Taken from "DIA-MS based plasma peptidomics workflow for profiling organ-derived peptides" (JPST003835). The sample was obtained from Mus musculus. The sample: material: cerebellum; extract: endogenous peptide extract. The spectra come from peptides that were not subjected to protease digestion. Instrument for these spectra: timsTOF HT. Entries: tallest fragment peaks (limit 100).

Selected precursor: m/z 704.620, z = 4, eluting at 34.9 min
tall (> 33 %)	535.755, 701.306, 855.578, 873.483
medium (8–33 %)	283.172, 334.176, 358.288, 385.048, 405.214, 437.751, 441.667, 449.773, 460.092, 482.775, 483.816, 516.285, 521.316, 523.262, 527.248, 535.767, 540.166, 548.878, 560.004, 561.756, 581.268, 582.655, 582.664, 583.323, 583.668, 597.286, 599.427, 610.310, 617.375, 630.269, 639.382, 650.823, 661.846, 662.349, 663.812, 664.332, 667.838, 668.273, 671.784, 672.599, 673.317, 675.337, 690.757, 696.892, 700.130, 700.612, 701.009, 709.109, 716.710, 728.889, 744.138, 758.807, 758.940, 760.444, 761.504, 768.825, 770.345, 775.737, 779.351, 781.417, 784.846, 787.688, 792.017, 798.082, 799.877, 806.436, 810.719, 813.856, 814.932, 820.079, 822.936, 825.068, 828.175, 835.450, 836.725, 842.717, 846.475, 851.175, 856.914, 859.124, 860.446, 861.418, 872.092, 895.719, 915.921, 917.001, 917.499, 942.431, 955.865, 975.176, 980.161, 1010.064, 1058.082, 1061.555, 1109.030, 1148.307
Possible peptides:
  [Acetyl]-MNREGAPGKSPEEMYIQQKVRVLL	0.90
Modified residues: acetylation on the N-terminus; Molecular formula: C122H203N35O37S2; Share of listed intensity explained: 26%; Protein: Beta-catenin-interacting protein 1 (Ctnnbip1, Q9JJN6); Location: 1-24; Taxon: Mus musculus; Neutral mass: 2814.451 Da; Order taken from the database: M1-G5, P7-K9, P11-E12, E13-Q17, Q18-K19, V20-L24
Peaks accounted for: 405.214 internal YIQ, 483.816 y8-17^2+, 527.248 b10-17^2+, 535.755 b10^2+, 582.655 y14^3+, 599.427 y5, 630.269 b5, 700.130 parent-18^4+, 701.306 b6, 760.444 y12^2+, 770.345 b14-17^2+, 855.578 y7, 873.483 y14^2+, 917.001 y15^2+, 917.499 y15^2+ iso1, 1058.082 y18^2+, 1109.030 b19^2+